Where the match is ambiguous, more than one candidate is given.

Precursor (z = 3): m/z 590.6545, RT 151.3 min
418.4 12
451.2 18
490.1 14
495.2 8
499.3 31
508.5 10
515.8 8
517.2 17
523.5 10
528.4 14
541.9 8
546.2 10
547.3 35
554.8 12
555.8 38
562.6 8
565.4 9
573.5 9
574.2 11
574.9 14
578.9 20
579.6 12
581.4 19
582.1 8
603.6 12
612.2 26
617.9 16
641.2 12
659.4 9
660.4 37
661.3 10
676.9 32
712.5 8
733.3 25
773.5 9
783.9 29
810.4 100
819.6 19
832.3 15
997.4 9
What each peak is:
m/z 418.4: y4
m/z 547.3: y5 +E
m/z 660.4: y6 +I
m/z 773.5: y7 +L
m/z 997.4: b6
m/z 499.3: b6 2+
m/z 555.8: b7 2+ +L
m/z 676.9: b9 2+ +IE
m/z 733.3: b10 2+ +I
m/z 783.9: b11 2+ +T
m/z 819.6: b12 2+ +A
m/z 603.6: b8-H2O 2+
m/z 810.4: b12-H2O 2+
m/z 661.3: y6 M+1
Rank 1: (+304.21)-TELDSFLIEITAN
Conf.: 0.90
Modifications: a TMTpro tag on the N-terminus
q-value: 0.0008
Protein: 6-phosphogluconate dehydrogenase, decarboxylating (Pgd, Q9DCD0)
Taxon: Mus musculus
Residues whose order the peaks leave open: T1-F6

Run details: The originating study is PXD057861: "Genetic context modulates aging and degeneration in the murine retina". organism=Mus musculus. The sample: material: retina; mixed conditions: nine mouse strains at 4, 12 and 18 months, both sexes, plus pooled carrier channel. The digestion used trypsin. Instrument used: Orbitrap Eclipse. Fragmentation used: CID. Fragment m/z values are accurate only to about 0.5.